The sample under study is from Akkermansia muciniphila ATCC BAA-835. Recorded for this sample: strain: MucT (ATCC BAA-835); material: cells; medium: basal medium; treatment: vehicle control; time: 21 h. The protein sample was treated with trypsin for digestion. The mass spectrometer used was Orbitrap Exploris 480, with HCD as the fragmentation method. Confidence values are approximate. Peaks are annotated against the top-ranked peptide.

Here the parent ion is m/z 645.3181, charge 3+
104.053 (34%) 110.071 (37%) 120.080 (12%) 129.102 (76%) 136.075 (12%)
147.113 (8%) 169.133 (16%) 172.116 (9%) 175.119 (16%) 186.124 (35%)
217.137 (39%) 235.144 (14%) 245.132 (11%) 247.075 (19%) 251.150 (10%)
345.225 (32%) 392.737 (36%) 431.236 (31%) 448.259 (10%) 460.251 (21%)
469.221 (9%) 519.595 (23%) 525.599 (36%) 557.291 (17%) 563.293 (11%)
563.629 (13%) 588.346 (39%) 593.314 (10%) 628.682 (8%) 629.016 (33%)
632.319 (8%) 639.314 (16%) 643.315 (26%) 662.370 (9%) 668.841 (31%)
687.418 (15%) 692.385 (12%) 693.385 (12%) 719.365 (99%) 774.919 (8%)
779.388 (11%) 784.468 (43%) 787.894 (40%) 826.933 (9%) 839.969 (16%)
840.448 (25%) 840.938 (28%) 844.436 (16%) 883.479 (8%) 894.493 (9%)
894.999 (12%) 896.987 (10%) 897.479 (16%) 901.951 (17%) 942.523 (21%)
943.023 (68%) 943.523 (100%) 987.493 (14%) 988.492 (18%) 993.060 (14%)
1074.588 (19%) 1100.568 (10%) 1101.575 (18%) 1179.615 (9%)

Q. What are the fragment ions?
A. y1 at 175.119, y4 at 431.236, y6 at 643.315, y11(2+) at 668.841, y12(2+) at 719.365, y13(2+) at 787.894, y13(3+) at 525.599, y14(2+) at 844.436, y14(3+) at 563.293, y15(2+) at 901.951, b2 at 247.075, y13-NH3(2+) at 779.388, precursor-H2O(3+) at 639.314, imm M at 104.053, imm H at 110.071, imm F at 120.080, imm Y at 136.075, y14(3+) isotope at 563.629

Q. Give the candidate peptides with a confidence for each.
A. MDLHTYLRNFPDAQGR, secure
Apparently also in the isolation window: MLGKYVPGSFERLEAIPVKDGLR/4 at m/z 644.61, with b2 at 245.132, y3 at 345.225, y4 at 460.251, y5 at 588.346, b5 at 593.314, y6 at 687.418, b6 at 692.385, y7 at 784.468